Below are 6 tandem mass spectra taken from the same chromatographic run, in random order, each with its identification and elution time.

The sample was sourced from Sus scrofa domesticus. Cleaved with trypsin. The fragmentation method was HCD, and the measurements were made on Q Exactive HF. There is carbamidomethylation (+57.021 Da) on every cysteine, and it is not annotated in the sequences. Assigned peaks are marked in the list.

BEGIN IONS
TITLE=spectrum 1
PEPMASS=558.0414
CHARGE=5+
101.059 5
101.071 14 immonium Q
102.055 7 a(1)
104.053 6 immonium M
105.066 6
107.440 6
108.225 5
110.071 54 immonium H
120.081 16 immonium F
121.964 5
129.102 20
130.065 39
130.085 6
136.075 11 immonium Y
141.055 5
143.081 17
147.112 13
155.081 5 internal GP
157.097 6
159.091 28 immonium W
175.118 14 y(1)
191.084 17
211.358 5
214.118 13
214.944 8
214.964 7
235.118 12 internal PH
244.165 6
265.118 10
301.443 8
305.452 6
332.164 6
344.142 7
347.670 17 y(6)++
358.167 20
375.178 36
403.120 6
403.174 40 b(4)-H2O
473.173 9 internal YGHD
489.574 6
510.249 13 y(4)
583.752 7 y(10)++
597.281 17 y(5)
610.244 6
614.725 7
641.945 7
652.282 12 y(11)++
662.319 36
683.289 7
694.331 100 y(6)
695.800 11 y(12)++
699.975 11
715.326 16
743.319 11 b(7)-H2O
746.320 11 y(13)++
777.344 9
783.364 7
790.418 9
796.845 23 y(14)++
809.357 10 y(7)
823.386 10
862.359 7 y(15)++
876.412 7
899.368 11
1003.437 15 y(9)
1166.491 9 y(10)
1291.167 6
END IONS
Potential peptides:
#1 EGPHPGWSQSMTTSHYGHDPSGMFR - 99%
RT (min): 76.9

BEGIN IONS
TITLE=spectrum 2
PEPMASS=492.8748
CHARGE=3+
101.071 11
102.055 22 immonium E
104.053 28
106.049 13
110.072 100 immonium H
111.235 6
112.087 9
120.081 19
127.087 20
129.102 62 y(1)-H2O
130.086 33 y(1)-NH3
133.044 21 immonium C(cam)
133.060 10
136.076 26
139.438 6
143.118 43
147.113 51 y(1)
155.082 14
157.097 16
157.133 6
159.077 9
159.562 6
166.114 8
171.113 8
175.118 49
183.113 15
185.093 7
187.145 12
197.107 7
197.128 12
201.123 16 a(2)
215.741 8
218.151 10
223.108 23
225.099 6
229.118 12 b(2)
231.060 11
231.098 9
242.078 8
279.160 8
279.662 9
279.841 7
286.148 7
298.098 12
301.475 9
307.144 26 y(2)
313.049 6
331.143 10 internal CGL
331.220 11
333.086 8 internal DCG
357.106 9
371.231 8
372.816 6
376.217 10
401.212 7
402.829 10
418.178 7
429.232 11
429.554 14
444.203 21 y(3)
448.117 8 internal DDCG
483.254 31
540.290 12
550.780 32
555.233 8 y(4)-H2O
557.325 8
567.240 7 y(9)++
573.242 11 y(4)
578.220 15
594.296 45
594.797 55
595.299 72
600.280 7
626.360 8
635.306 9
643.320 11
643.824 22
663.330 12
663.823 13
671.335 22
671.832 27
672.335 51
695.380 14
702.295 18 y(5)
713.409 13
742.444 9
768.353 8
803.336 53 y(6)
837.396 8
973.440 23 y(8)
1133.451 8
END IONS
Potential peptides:
#1 LDDCGLTEEHCK - 99%
RT (min): 47.4

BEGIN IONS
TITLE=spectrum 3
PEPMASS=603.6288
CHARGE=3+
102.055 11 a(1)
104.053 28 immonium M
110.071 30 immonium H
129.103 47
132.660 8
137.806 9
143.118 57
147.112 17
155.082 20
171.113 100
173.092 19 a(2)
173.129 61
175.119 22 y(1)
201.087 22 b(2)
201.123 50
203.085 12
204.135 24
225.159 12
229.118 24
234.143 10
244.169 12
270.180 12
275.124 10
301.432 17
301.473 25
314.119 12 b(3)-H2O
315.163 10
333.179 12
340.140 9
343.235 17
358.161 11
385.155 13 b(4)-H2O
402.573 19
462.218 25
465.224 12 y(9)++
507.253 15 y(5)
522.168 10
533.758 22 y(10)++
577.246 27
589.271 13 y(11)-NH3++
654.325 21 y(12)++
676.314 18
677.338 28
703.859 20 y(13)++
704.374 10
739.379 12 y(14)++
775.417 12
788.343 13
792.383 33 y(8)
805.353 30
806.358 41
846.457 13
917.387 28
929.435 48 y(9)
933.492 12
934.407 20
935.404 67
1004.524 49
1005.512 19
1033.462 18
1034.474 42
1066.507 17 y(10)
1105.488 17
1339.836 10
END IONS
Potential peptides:
#1 EAMAVLQHHDAVSGTSR - 99%
Likely interfering peptide: VAVEEVDEEGK [z=2] - y(1) 147.11, b(2) 171.11, y(2) 204.14, b(3) 270.18, y(3) 333.18, y(4) 462.22, y(5) 577.25, y(6) 676.31, y(7) 805.35, y(9) 1033.46
RT (min): 50.9

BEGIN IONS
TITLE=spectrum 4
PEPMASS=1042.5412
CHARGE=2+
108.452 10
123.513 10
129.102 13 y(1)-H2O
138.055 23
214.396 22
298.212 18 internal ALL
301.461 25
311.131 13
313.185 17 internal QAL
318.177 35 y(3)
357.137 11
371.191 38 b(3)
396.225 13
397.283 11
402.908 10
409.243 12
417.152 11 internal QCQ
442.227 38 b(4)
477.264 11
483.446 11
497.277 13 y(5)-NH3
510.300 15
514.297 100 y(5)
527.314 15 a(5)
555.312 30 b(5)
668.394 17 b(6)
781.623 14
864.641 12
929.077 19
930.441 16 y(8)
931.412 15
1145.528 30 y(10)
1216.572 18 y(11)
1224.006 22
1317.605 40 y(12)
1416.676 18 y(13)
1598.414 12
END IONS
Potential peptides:
#1 LEQALLVTASQCQQPVGNK - 99%
RT (min): 85.6

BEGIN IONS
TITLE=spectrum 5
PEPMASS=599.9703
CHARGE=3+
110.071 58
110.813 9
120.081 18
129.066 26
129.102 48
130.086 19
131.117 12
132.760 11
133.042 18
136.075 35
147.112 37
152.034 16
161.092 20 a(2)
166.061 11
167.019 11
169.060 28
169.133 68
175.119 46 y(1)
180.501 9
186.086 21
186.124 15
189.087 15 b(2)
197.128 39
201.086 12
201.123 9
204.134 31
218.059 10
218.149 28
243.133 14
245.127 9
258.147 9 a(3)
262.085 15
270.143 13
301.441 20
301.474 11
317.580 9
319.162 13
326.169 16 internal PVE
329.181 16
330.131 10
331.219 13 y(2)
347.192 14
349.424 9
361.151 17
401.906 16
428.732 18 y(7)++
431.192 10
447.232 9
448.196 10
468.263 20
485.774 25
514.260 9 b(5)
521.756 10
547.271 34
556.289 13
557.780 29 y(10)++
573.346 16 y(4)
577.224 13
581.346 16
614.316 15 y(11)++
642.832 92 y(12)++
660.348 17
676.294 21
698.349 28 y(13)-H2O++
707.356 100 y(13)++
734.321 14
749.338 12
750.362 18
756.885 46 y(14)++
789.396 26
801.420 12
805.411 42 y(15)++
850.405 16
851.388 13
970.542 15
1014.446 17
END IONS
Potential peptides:
#1 TSPVEGLSGNPADIERR - 90%
RT (min): 73.2

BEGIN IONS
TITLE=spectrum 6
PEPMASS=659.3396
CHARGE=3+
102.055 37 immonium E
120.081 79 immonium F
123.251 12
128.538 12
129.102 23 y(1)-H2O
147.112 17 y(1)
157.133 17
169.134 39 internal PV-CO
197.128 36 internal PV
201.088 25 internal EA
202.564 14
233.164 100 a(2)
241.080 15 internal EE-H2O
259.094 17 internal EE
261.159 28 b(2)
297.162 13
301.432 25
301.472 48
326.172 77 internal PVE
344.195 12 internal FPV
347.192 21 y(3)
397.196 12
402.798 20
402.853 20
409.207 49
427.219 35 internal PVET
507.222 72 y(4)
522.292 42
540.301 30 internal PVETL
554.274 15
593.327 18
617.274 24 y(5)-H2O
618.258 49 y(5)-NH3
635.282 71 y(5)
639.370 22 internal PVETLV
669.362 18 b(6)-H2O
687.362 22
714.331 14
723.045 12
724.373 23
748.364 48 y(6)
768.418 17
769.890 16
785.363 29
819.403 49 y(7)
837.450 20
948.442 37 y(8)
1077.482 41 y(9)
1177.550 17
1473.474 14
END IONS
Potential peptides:
#1 IFPVETLVEEAIQCAEK - 99%
RT (min): 181.3